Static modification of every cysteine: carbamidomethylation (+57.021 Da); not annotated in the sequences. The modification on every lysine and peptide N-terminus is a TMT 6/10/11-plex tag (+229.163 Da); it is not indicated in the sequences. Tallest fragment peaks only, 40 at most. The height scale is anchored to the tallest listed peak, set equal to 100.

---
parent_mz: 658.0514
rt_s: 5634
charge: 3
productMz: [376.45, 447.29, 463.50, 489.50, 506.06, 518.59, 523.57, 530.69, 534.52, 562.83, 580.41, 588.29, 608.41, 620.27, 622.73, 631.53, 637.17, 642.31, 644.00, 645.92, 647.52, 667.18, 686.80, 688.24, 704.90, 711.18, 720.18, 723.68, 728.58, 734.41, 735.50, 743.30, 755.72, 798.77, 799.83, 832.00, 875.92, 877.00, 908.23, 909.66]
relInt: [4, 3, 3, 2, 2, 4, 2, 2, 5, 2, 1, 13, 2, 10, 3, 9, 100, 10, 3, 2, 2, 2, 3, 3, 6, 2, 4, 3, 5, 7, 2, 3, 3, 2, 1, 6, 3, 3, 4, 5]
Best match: M[+15.9949]KEFLDSLASK
Estimated confidence: 90%
Alternative assignments: none
Theoretical neutral mass: 1971.1319 Da
Explained intensity: 11%
Bond coverage: 3 of 10
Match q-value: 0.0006
Protein: Transcriptional regulator QRICH1 (QRICH1, Q2TAL8)
Protein's organism: Homo sapiens
Fragment annotation: 376.45: y1, 463.50: y2, 534.52: y3, 620.27: y9++ or b6++, 720.18: b8++, 755.72: b9++

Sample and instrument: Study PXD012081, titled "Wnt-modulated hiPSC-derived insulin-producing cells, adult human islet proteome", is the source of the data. Sample origin: Homo sapiens. Proteolysis: trypsin. Data were collected with CID fragmentation on Orbitrap Fusion. Expect fragment mass errors of up to 0.5 m/z.